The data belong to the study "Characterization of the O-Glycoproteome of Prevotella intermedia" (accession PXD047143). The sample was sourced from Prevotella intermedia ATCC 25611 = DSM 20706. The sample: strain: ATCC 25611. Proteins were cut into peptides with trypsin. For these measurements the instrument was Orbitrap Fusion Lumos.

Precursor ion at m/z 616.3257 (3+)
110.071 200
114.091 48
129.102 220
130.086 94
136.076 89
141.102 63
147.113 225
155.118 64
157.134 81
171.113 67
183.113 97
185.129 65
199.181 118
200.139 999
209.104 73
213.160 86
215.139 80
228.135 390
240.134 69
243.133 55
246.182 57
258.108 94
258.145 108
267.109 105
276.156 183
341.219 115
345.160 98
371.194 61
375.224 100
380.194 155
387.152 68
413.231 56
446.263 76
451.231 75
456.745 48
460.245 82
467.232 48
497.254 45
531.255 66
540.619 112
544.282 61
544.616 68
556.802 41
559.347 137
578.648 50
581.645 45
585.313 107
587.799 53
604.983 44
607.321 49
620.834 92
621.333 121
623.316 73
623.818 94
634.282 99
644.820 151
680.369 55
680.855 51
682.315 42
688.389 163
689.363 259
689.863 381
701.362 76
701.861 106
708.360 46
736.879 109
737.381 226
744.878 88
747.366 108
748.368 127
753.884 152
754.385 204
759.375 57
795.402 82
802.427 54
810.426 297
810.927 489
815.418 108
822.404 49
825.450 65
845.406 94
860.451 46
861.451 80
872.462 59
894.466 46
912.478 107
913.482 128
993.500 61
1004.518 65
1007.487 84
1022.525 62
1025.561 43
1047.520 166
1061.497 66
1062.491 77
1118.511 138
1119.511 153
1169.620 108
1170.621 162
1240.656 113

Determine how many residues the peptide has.
A total of 17 residues.

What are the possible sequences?
NILEHAGSISHELAVEK [near certain]

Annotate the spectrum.
110.07 [imm H] | 129.10 [y1-H2O+] | 130.09 [y1-NH3+] | 147.11 [y1+] | 157.13 [int. LA-CO] | 171.11 [int. AV] | 185.13 [int. LA] | 200.14 [a2+] | 209.10 [int. HA] | 215.14 [int. LE-CO] | 228.14 [b2+] | 243.13 [int. LE] | 258.15 [y2-H2O+] | 267.11 [int. EH] | 276.16 [y2+] | 341.22 [b3+] | 375.22 [y3+] | 380.19 [int. LEH] | 413.23 [y7++] | 446.26 [y4+] | 451.23 [int. LEHA] | 456.75 [y8++] | 540.62 [y15+++] | 556.80 [y10++] | 559.35 [y5+] | 585.31 [y11++] | 607.32 [b5+] | 620.83 [y12++] | 621.33 [y12++ iso1] | 644.82 [b12++] | 688.39 [y6+] | 689.36 [y13++] | 689.86 [y13++ iso1] | 701.36 [b13++] | 701.86 [b13++ iso1] | 736.88 [b14++] | 744.88 [y14-H2O++] | 753.88 [y14++] | 754.39 [y14++ iso1] | 810.43 [y15++] | 810.93 [y15++ iso1] | 825.45 [y7+] | 894.47 [y8-H2O+] | 912.48 [y8+] | 1004.52 [b10-H2O+] | 1022.53 [b10+] | 1025.56 [y9+] | 1169.62 [y11+] | 1240.66 [y12+]